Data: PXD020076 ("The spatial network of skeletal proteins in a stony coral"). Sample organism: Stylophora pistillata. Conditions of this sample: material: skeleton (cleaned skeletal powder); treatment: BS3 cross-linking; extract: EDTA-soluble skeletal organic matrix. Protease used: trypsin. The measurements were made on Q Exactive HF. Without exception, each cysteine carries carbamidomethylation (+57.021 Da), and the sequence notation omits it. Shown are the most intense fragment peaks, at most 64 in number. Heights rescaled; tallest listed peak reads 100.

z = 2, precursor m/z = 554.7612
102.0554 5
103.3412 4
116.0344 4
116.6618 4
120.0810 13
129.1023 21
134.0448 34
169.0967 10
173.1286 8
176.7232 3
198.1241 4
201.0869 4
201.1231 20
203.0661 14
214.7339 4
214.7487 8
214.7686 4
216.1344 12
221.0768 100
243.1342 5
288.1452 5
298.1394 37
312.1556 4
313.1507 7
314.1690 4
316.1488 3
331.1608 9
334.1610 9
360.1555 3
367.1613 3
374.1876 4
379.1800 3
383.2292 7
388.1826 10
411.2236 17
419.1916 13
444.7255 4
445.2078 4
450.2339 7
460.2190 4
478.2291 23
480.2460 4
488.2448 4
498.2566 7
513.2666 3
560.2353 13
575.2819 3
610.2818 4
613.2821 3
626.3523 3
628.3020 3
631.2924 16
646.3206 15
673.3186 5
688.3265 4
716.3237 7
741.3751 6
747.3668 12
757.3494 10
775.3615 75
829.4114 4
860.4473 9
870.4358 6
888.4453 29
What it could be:
#1 SKDFPAEISD [99%]
Chemical formula: C48H73N11O19
Calculated monoisotopic mass: 1107.5084 Da
Precursor error: -0.5 ppm
Intensity explained: 81%
Bond coverage: 8 of 9
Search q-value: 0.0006
Protein: Uncharacterized protein (AWC38_SpisGene4534, A0A2B4SQ90)
Location: 226-235
Taxon: Stylophora pistillata
Peptide ends: one end was not made by the enzyme
Marked peaks:
| m/z | ion |
|---|---|
| 221.0768 | y2 |
| 775.3615 | b7 |
| 298.1394 | int. PAE |
| 134.0448 | y1 |
| 888.4453 | b8 |
| 478.2291 | b4 |
| 201.1231 | int. IS |
| 411.2236 | int. PAEI |
| 631.2924 | y6 |
| 646.3206 | b6 |
| 203.0661 | y2-H2O |
| 120.0810 | F immonium |
| 747.3668 | a7 |
| 216.1344 | b2 |
| 169.0967 | int. PA |
| 757.3494 | b7-H2O |
| 388.1826 | b7^2 |
| 860.4473 | a8 |
| 331.1608 | b3 |
| 334.1610 | y3 |
| 173.1286 | int. IS-CO |
| 498.2566 | int. PAEIS |
| 313.1507 | b3-H2O |
| 450.2339 | a4 |
| 870.4358 | b8-H2O |
| 102.0554 | E immonium |
| 288.1452 | b5^2 |
| 243.1342 | int. EI |
| 201.0869 | int. AE |
| 445.2078 | int. FPAE |
| 488.2448 | b9^2 |
| 314.1690 | int. AEI |
| 116.0344 | y1-H2O |
| 198.1241 | b2-H2O |
| 460.2190 | b4-H2O |
| 444.7255 | b8^2 |
| 628.3020 | b6-H2O |
| 379.1800 | b7-H2O^2 |
| 613.2821 | y6-H2O |
| 575.2819 | b5 |
| 360.1555 | int. DFP |
| 316.1488 | y3-H2O |